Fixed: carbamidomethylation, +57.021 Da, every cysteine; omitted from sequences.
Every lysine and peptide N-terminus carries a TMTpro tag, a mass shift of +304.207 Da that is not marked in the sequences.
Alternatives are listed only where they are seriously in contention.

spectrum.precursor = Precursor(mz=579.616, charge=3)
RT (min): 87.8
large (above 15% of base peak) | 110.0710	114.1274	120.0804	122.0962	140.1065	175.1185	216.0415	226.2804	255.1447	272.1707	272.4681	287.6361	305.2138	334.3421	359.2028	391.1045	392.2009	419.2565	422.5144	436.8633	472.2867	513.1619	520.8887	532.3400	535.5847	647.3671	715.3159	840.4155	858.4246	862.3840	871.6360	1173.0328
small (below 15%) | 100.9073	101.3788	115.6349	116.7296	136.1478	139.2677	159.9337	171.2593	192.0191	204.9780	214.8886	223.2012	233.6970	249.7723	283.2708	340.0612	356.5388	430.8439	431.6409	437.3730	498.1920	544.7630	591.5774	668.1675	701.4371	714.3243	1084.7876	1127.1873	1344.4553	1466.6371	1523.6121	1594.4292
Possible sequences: {"NLDNGGFY(ph)ISPR": "near certain"}
Modifications: phosphorylation on Y8 | Formula: C68[13C]7H115N18[15N]2O25P | Matched intensity: 38% | Order not shown by the fragments: N4-G6
Assigned peaks: y1 at 175.12, y2 at 272.17, y3 at 359.20, y4 at 472.29, y5 at 715.32, y6 at 862.38, b1 at 419.26, b2 at 532.34, b3 at 647.37, y2-NH3 at 255.14, b6-NH3 at 858.42, Imm-F at 120.08, Imm-Y(ph) at 216.04, intact tag at 305.21

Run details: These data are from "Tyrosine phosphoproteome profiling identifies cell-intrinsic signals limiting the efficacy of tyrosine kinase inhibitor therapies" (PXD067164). Source species: Homo sapiens. Digestion was done with trypsin. Setup: Orbitrap Exploris 480, HCD.